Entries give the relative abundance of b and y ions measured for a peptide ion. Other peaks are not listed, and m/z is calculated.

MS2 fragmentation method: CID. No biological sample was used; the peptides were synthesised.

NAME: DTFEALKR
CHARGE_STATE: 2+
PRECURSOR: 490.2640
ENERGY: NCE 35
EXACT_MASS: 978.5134
mz=175.119; intensity=24; annotation=y(1)
mz=217.082; intensity=10; annotation=b(2)
mz=244.171; intensity=2; annotation=y(4)^2+
mz=303.214; intensity=15; annotation=y(2)
mz=308.692; intensity=4; annotation=y(5)^2+
mz=364.150; intensity=8; annotation=b(3)
mz=382.227; intensity=96; annotation=y(6)^2+
mz=416.298; intensity=36; annotation=y(3)
mz=432.751; intensity=100; annotation=y(7)^2+
mz=564.230; intensity=8; annotation=b(5)
mz=616.378; intensity=70; annotation=y(5)
mz=677.314; intensity=5; annotation=b(6)
mz=763.446; intensity=42; annotation=y(6)

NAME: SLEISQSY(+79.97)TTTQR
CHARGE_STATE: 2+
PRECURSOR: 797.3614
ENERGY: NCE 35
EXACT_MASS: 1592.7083
mz=303.178; intensity=10; annotation=y(2)
mz=330.166; intensity=31; annotation=b(3)
mz=404.225; intensity=18; annotation=y(3)
mz=425.179; intensity=4; annotation=y(6)^2+
mz=443.250; intensity=21; annotation=b(4)
mz=505.273; intensity=22; annotation=y(4)
mz=530.282; intensity=11; annotation=b(5)
mz=532.724; intensity=4; annotation=y(8)^2+
mz=576.240; intensity=12; annotation=y(9)^2+
mz=606.321; intensity=50; annotation=y(5)
mz=632.782; intensity=26; annotation=y(10)^2+
mz=658.341; intensity=10; annotation=b(6)
mz=697.303; intensity=19; annotation=y(11)^2+
mz=745.373; intensity=11; annotation=b(7)
mz=753.845; intensity=1; annotation=y(12)^2+
mz=849.350; intensity=44; annotation=y(6)
mz=936.382; intensity=80; annotation=y(7)
mz=988.402; intensity=11; annotation=b(8)
mz=1064.441; intensity=7; annotation=y(8)
mz=1089.450; intensity=8; annotation=b(9)
mz=1151.473; intensity=100; annotation=y(9)
mz=1190.498; intensity=5; annotation=b(10)
mz=1264.557; intensity=18; annotation=y(10)
mz=1291.545; intensity=3; annotation=b(11)
mz=1393.599; intensity=2; annotation=y(11)
mz=1419.604; intensity=5; annotation=b(12)

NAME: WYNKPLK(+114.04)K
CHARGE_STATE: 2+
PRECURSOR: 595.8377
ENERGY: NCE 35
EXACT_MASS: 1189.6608
mz=350.150; intensity=28; annotation=b(2)
mz=364.245; intensity=1; annotation=y(5)^2+
mz=389.251; intensity=38; annotation=y(2)
mz=401.716; intensity=2; annotation=b(6)^2+
mz=421.266; intensity=32; annotation=y(6)^2+
mz=464.193; intensity=24; annotation=b(3)
mz=502.335; intensity=39; annotation=y(3)
mz=522.785; intensity=12; annotation=b(7)^2+
mz=599.388; intensity=17; annotation=y(4)
mz=689.341; intensity=2; annotation=b(5)
mz=727.482; intensity=35; annotation=y(5)
mz=802.425; intensity=14; annotation=b(6)
mz=841.525; intensity=100; annotation=y(6)
mz=1004.589; intensity=12; annotation=y(7)
mz=1044.562; intensity=47; annotation=b(7)

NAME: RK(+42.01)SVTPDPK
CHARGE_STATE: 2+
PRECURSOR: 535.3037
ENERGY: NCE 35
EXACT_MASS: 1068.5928
mz=244.166; intensity=46; annotation=y(2)
mz=456.245; intensity=1; annotation=y(4)
mz=513.314; intensity=2; annotation=b(4)
mz=614.362; intensity=2; annotation=b(5)
mz=826.442; intensity=100; annotation=b(7)

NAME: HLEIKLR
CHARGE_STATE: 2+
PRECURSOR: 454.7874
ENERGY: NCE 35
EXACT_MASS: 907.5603
mz=175.119; intensity=5; annotation=y(1)
mz=251.150; intensity=47; annotation=b(2)
mz=288.203; intensity=3; annotation=y(2)
mz=380.193; intensity=6; annotation=b(3)
mz=386.258; intensity=15; annotation=y(6)^2+
mz=416.298; intensity=8; annotation=y(3)
mz=493.277; intensity=4; annotation=b(4)
mz=529.382; intensity=21; annotation=y(4)
mz=621.372; intensity=1; annotation=b(5)
mz=658.425; intensity=100; annotation=y(5)
mz=734.456; intensity=3; annotation=b(6)
mz=771.509; intensity=31; annotation=y(6)

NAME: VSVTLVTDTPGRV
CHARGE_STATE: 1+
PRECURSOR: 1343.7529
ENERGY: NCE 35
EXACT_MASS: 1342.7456
mz=428.262; intensity=3; annotation=y(4)
mz=529.309; intensity=56; annotation=y(5)
mz=599.376; intensity=1; annotation=b(6)
mz=644.336; intensity=3; annotation=y(6)
mz=745.384; intensity=2; annotation=y(7)
mz=815.451; intensity=1; annotation=b(8)
mz=844.452; intensity=2; annotation=y(8)
mz=916.499; intensity=2; annotation=b(9)
mz=957.536; intensity=3; annotation=y(9)
mz=1058.584; intensity=2; annotation=y(10)
mz=1226.674; intensity=31; annotation=b(12)
mz=1244.684; intensity=100; annotation=y(12)

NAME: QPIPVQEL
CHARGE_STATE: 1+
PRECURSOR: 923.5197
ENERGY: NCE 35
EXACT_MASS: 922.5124
mz=339.203; intensity=1; annotation=b(3)
mz=389.203; intensity=7; annotation=y(3)
mz=436.255; intensity=2; annotation=b(4)
mz=535.324; intensity=3; annotation=b(5)
mz=585.324; intensity=100; annotation=y(5)
mz=663.382; intensity=3; annotation=b(6)
mz=698.408; intensity=11; annotation=y(6)
mz=792.425; intensity=14; annotation=b(7)
mz=795.461; intensity=1; annotation=y(7)

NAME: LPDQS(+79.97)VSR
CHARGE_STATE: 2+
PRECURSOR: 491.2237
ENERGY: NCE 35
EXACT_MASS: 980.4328
mz=175.119; intensity=6; annotation=y(1)
mz=211.144; intensity=4; annotation=b(2)
mz=262.151; intensity=9; annotation=y(2)
mz=326.171; intensity=7; annotation=b(3)
mz=328.642; intensity=3; annotation=y(5)^2+
mz=361.219; intensity=9; annotation=y(3)
mz=386.155; intensity=64; annotation=y(6)^2+
mz=434.682; intensity=100; annotation=y(7)^2+
mz=454.230; intensity=6; annotation=b(4)
mz=528.218; intensity=5; annotation=y(4)
mz=656.276; intensity=3; annotation=y(5)
mz=771.303; intensity=12; annotation=y(6)
mz=807.328; intensity=2; annotation=b(7)
mz=868.356; intensity=5; annotation=y(7)

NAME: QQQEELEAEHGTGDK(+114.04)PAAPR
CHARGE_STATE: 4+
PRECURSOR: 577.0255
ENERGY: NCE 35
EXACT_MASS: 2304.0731
mz=256.153; intensity=33; annotation=y(5)^2+
mz=257.124; intensity=2; annotation=b(2)
mz=272.172; intensity=5; annotation=y(2)
mz=343.209; intensity=10; annotation=y(3)
mz=377.222; intensity=38; annotation=y(6)^2+
mz=407.543; intensity=2; annotation=y(11)^3+
mz=414.246; intensity=14; annotation=y(4)
mz=434.735; intensity=2; annotation=y(7)^2+
mz=450.557; intensity=2; annotation=y(12)^3+
mz=463.246; intensity=2; annotation=y(8)^2+
mz=474.236; intensity=16; annotation=y(13)^3+
mz=511.299; intensity=100; annotation=y(5)
mz=513.770; intensity=22; annotation=y(9)^2+
mz=514.226; intensity=1; annotation=b(4)
mz=517.250; intensity=20; annotation=y(14)^3+
mz=542.281; intensity=4; annotation=y(10)^2+
mz=554.945; intensity=41; annotation=y(15)^3+
mz=597.959; intensity=14; annotation=y(16)^3+
mz=598.935; intensity=22; annotation=b(15)^3+
mz=610.810; intensity=3; annotation=y(11)^2+
mz=611.770; intensity=2; annotation=b(10)^2+
mz=631.285; intensity=2; annotation=b(16)^3+
mz=640.281; intensity=3; annotation=b(11)^2+
mz=640.973; intensity=31; annotation=y(17)^3+
mz=643.268; intensity=6; annotation=b(5)
mz=654.964; intensity=4; annotation=b(17)^3+
mz=675.331; intensity=1; annotation=y(12)^2+
mz=678.643; intensity=38; annotation=b(18)^3+
mz=683.659; intensity=7; annotation=y(18)^3+
mz=690.805; intensity=4; annotation=b(12)^2+
mz=710.850; intensity=7; annotation=y(13)^2+
mz=719.316; intensity=2; annotation=b(13)^2+
mz=756.352; intensity=2; annotation=b(6)
mz=775.371; intensity=5; annotation=y(14)^2+
mz=776.829; intensity=20; annotation=b(14)^2+
mz=831.913; intensity=2; annotation=y(15)^2+
mz=868.464; intensity=3; annotation=y(7)
mz=885.395; intensity=1; annotation=b(7)
mz=897.898; intensity=13; annotation=b(15)^2+